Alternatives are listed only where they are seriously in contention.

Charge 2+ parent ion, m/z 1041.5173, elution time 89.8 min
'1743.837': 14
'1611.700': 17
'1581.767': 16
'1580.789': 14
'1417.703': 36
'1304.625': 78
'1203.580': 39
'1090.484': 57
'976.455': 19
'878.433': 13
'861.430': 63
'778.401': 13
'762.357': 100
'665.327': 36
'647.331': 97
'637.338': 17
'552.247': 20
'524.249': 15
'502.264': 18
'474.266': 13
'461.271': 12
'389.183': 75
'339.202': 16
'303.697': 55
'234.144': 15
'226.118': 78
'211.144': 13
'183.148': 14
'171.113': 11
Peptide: LPQYYLTLNDVN(+0.98)GENISK (0.99)
Mods: deamidation on N12 | Chemical formula: C93H144N22O32 | Calculated mass: 2081.0317 Da | Backbone bonds with an ion: 13 of 17 | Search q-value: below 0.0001 | Species: Streptococcus mutans | Residues the ladder does not order: L1-P2, G13-E14, N15-I16, S17-K18
Fragment annotation:
'1743.837': 14 y15
'1611.700': 17 unassigned
'1581.767': 16 unassigned
'1580.789': 14 y14
'1417.703': 36 y13
'1304.625': 78 y12
'1203.580': 39 y11
'1090.484': 57 y10
'976.455': 19 y9
'878.433': 13 unassigned
'861.430': 63 y8
'778.401': 13 b6
'762.357': 100 y7
'665.327': 36 b5
'647.331': 97 y6
'637.338': 17 unassigned
'552.247': 20 internal PQYY
'524.249': 15 unassigned
'502.264': 18 b4
'474.266': 13 a4
'461.271': 12 y4
'389.183': 75 internal PQY
'339.202': 16 b3
'303.697': 55 unassigned
'234.144': 15 y2
'226.118': 78 internal PQ
'211.144': 13 b2
'183.148': 14 a2
'171.113': 11 unassigned

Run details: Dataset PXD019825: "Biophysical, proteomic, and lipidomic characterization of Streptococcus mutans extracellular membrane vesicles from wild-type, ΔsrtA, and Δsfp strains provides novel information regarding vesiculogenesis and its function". Organism: Streptococcus mutans serotype C. The peptides result from digestion with trypsin. Instrument used: Q Exactive HF.